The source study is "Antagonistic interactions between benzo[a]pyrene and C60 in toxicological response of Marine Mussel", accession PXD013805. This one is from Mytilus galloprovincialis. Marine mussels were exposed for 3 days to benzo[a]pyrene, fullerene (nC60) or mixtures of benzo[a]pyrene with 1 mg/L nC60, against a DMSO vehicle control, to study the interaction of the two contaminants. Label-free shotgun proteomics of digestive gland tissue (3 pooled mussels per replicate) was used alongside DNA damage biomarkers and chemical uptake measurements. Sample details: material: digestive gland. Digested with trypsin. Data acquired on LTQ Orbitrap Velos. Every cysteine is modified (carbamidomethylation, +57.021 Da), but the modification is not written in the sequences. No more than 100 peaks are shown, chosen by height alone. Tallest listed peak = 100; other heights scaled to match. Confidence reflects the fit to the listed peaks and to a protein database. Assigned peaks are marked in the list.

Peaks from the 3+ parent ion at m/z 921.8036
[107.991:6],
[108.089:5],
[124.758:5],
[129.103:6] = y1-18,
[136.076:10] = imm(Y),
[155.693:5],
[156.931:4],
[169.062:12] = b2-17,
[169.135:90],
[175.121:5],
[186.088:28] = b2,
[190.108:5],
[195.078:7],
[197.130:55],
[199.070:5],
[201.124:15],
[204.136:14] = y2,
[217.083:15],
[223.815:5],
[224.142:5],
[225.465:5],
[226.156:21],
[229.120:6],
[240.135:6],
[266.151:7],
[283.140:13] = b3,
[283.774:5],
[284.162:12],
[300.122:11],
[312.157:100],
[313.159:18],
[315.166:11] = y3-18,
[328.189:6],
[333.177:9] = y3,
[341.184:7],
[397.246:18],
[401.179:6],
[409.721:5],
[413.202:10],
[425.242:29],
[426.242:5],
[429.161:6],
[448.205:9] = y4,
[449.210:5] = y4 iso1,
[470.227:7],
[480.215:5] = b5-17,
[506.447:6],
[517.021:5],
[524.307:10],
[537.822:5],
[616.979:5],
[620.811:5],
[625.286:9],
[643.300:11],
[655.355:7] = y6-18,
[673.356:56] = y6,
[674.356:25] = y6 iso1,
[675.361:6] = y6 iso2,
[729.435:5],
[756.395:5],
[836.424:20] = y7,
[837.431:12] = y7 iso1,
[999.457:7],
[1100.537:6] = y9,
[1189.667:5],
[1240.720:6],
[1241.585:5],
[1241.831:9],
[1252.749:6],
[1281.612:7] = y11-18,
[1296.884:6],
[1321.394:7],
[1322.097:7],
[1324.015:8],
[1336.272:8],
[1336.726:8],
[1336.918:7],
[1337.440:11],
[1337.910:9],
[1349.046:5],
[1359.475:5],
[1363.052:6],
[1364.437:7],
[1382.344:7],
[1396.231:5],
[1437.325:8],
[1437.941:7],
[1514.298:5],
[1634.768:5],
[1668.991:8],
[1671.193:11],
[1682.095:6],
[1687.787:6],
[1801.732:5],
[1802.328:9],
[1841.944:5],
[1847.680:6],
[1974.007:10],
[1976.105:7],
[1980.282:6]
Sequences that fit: {"ANPVDLVPVSETEIQATYYPKDEGK": "90%"}
Modifications: none; Formula: C123H191N29O43; Calculated monoisotopic mass: 2762.3651 Da; Intensity explained: 24%; Bond coverage: 8 of 24; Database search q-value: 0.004; Protein match: Calponin-homology (CH) domain-containing protein (MGAL_10B092334B, A0A8B6CEG0); Residues: 1626-1650; Measured neutral mass: 2762.389 Da